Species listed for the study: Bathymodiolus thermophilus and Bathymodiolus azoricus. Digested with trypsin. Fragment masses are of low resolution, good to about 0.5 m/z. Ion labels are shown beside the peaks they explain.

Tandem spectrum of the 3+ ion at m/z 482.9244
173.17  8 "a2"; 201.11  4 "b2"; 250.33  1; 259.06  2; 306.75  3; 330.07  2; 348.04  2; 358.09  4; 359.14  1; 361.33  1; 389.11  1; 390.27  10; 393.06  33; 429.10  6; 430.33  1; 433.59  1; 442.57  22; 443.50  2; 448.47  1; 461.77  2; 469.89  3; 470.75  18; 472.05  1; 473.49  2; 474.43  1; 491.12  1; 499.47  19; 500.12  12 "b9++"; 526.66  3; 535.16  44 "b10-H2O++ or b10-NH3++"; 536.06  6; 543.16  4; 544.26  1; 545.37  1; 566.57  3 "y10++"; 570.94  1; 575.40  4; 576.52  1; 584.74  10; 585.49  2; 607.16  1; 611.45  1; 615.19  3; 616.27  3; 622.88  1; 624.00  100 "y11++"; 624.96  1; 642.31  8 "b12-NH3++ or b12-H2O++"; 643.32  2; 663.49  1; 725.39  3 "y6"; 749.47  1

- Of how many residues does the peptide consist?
  It has 13 residues.

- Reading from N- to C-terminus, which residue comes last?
  Residue: lysine (K).

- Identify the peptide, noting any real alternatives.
  SLDGHIVNYSTLK
Chance of being right: 98%

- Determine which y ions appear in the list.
  y6, y10 and y11.